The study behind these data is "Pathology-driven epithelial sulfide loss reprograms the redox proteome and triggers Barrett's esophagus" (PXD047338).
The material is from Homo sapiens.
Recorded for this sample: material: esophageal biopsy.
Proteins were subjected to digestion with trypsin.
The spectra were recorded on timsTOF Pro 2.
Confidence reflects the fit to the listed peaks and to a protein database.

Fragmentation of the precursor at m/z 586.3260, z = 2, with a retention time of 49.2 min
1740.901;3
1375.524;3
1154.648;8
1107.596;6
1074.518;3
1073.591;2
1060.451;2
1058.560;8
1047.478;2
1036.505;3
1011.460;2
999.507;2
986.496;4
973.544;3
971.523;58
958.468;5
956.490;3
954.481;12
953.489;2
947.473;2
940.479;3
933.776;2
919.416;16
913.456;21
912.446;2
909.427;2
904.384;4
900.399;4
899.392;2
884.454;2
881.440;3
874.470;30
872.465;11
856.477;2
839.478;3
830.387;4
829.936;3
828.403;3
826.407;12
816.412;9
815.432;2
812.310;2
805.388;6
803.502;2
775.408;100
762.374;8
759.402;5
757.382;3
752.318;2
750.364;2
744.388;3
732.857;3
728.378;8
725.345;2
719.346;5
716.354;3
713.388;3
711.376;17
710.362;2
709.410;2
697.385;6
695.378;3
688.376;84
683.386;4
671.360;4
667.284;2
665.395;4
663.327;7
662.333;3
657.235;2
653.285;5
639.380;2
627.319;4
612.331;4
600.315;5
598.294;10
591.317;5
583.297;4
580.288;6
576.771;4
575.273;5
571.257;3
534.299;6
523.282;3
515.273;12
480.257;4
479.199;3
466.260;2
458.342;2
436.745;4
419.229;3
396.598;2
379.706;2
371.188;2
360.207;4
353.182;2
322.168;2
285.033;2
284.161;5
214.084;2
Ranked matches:
- LSPVSPGPVYR [very strong, 99%]
Mods: none; Monoisotopic mass: 1170.6397 Da; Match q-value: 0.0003; From protein: Protocadherin Fat 2 (FAT2, Q9NYQ8); Taxon: Homo sapiens; Precursor neutral mass: 1170.637 Da; Residues whose order the peaks leave open: P8-R11
Fragment assignments: 775.408 (y(7)), 688.376 (y(6)), 971.523 (y(9)), 874.470 (y(8)), 954.481 (y(9)-NH3), 1058.560 (y(10)), 534.299 (y(4)), 591.317 (y(5)), 671.360 (y(6)-NH3), 757.382 (y(7)-H2O), 856.477 (y(8)-H2O), 371.188 (internal SPVS), 466.260 (b(5)-H2O)